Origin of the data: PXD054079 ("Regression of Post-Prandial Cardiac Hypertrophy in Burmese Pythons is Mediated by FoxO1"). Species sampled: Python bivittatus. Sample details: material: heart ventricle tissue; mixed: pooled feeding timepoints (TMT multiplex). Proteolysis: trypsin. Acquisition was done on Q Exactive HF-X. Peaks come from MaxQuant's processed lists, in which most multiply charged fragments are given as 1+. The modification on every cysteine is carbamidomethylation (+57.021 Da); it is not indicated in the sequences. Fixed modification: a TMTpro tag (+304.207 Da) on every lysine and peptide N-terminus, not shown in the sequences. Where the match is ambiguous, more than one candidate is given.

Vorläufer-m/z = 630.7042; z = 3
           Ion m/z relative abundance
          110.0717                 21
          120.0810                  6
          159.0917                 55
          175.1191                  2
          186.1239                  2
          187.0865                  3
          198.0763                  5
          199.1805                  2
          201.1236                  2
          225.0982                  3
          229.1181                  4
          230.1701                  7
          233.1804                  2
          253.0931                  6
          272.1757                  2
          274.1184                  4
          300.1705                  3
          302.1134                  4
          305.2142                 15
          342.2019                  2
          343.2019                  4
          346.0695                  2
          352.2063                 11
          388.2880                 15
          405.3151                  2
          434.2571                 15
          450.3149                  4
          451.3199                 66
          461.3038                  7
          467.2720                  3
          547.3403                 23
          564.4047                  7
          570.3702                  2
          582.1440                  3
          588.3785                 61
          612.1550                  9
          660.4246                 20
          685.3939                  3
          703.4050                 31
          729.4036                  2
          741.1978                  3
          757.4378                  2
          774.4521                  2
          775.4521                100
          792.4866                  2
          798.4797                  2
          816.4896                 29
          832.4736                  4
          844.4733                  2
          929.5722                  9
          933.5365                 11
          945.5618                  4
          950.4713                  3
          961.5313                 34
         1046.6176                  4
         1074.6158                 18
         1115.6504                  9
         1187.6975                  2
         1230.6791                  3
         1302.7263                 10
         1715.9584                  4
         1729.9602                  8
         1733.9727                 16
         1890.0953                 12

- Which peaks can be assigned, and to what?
  b4: 775.4521
y1: 451.3199
y2: 588.3785
Imm-W: 159.0917
b5: 961.5313
y3: 703.4050
y4: 816.4896
b2: 547.3403
Imm-H: 110.0717
b3: 660.4246
b6: 1074.6158
tag ion: 305.2142
b1: 434.2571
p: 1890.0953
y3++: 352.2063
a5: 933.5365
b8: 1302.7263
y6: 1115.6504
y5: 929.5722
internal DH: 253.0931
internal ID: 229.1181
internal DW-CO: 274.1184
internal DW: 302.1134
y3-H2O++: 343.2019
a6: 1046.6176
y7: 1230.6791
internal WL: 300.1705
y3-H2O: 685.3939
internal DH-CO: 225.0982
b7: 1187.6975
internal LID: 342.2019
b4-H2O: 757.4378
internal WL-CO: 272.1757
internal ID-CO: 201.1236
y4-H2O: 798.4797
y2-H2O: 570.3702

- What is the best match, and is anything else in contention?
  * ELIDWLIDHK (0.99)